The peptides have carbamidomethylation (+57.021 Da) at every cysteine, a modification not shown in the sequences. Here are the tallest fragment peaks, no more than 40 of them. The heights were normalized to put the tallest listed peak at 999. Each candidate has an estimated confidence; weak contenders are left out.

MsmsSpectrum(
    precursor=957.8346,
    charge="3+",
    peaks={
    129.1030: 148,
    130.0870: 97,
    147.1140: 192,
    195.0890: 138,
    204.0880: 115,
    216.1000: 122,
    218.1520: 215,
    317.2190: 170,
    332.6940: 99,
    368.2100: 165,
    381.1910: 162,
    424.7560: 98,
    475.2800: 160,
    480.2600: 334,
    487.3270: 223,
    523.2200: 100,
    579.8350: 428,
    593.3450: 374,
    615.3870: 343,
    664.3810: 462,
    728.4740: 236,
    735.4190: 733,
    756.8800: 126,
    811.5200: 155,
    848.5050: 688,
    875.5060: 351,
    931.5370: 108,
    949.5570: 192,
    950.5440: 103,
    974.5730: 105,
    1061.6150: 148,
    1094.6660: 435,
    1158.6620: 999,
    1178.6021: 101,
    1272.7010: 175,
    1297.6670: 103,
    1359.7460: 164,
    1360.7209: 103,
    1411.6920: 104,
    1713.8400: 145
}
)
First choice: HGSVVIAAITSCTNTSNPSVM(ox)LGAGLVAK [confident]
Mods: oxidation on M21
Elemental formula: C121H207N35O41S2
Theoretical neutral mass: 2870.4630 Da
Error: +6.6 ppm
Precursor neutral mass: 2870.482 Da
Marked peaks:
129.1030,y1-H2O
130.0870,y1-NH3
147.1140,y1
195.0890,b2
216.1000,internal-TN
218.1520,y2
317.2190,y3
332.6940,b7²⁺
368.2100,b8²⁺
381.1910,b4
424.7560,b9²⁺
475.2800,b10²⁺
480.2600,b5
487.3270,y5
579.8350,y12²⁺
593.3450,b6
615.3870,y7
664.3810,b7
728.4740,y8
735.4190,b8
756.8800,b15²⁺
848.5050,b9
875.5060,y9
931.5370,b10-H2O
949.5570,b10
974.5730,y10
1061.6150,y11
1094.6660,y12-CH4SO
1158.6620,y12
1178.6021,b12-H2O
1272.7010,y13
1297.6670,b13
1359.7460,y14
1411.6920,b14
1713.8400,b17

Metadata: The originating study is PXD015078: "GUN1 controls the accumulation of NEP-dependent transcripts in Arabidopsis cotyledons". Sample origin: Arabidopsis thaliana. Sample conditions: strain: Col-0; genotype: wild type; material: seedlings (cotyledons); treatment: lincomycin; time: 6 days after sowing; extract: soluble protein fraction. Digested with trypsin. The mass spectrometer was Q Exactive.